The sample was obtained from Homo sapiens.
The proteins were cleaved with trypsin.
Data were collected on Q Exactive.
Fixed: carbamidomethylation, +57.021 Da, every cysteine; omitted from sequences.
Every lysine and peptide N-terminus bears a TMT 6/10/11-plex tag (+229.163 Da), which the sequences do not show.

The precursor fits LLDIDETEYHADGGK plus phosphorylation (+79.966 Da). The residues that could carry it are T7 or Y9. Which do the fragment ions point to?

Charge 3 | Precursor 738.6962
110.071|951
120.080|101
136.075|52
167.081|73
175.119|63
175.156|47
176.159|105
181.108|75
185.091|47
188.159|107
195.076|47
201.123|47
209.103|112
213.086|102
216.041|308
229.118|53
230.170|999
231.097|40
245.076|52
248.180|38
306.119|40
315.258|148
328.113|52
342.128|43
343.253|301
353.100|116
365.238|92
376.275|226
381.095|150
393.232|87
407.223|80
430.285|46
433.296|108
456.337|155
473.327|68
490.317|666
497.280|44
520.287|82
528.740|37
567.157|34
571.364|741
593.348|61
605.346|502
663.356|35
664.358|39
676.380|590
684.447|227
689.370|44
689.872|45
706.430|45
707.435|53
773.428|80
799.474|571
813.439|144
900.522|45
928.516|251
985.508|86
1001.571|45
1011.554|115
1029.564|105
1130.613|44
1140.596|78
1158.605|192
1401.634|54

Checked against y(7)++ at 528.740, b(7)+ at 1029.564 and b(8)+ at 1158.605: Y9 fits, no fit for T7. The position is Y9, as in LLDIDETEY[+79.9663]HADGGK.

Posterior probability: 0.99
Assigned peaks: 376.275 is y(1)+ | 433.296 is y(2)+ | 490.317 is y(3)+ | 605.346 is y(4)+ | 676.380 is y(5)+ | 813.439 is y(6)+ | 407.223 is y(6)++ | 528.740 is y(7)++ | 343.253 is b(1)+ | 456.337 is b(2)+ | 571.364 is b(3)+ | 684.447 is b(4)+ | 799.474 is b(5)+ | 928.516 is b(6)+ | 1029.564 is b(7)+ | 1158.605 is b(8)+ | 1401.634 is b(9)+ | 1011.554 is b(7)-H2O+ | 1140.596 is b(8)-H2O+ | 315.258 is a(1)+ | 900.522 is a(6)+ | 1001.571 is a(7)+ | 1130.613 is a(8)+ | 181.108 is int(HA-CO) | 201.123 is int(LD-CO) | 209.103 is int(HA) | 213.086 is int(ET-H2O) | 229.118 is int(LD) | 231.097 is int(ET) | 245.076 is int(DE) | 353.100 is int(Y[+79.9663]H-CO) | 381.095 is int(Y[+79.9663]H) | 567.157 is int(Y[+79.9663]HAD) | 110.071 is immonium H | 136.075 is immonium Y | 216.041 is immonium Y(ph) | 230.170 is cleaved tag